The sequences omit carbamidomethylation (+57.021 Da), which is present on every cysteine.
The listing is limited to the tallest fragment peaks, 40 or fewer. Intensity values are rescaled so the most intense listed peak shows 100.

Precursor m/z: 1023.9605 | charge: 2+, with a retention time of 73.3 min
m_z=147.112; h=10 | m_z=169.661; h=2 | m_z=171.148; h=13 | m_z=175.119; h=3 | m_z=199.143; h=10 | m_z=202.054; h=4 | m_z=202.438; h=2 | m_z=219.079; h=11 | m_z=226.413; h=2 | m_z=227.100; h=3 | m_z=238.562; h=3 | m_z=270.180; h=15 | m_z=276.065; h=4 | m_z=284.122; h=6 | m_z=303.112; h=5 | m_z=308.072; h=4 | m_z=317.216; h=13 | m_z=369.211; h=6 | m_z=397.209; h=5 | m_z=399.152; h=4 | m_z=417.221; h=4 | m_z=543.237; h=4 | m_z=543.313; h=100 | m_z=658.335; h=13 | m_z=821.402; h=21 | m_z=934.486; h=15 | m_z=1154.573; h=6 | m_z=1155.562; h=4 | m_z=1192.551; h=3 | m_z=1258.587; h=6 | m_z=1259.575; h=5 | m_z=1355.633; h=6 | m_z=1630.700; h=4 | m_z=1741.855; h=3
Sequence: VVAM[Oxidation]CDSNGYIYDPEGIK [99%]
Molecular formula: C88H135N21O31S2 | Calculated monoisotopic mass: 2045.9074 Da | Share of listed intensity explained: 85% | Cleavages seen: 11 of 17 | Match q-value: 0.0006 | Measured neutral mass: 2045.906 Da | Order not shown by the fragments: C5-D6, S7-N8, G9-Y10, P14-E15, G16-I17
Annotated peaks: y5 at 543.313 | y7 at 821.402 | y8 at 934.486 | b3 at 270.180 | y6 at 658.335 | y3 at 317.216 | a2 at 171.148 | internal-AM[Oxidation] at 219.079 | y1 at 147.112 | b2 at 199.143 | internal-PEG at 284.122 | y10 at 1154.573 | y12 at 1355.633 | internal-PEGI at 397.209 | internal-M[Oxidation]C at 308.072 | internal-CD at 276.065 | y14 at 1630.700 | internal-DPEG at 399.152 | y10 isotope at 1155.562 | b4 at 417.221 | internal-PE at 227.100

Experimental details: The sample: organism: human gut metagenome; material: feces. Digestion of the proteins employed trypsin. Instrument of acquisition: Q Exactive HF.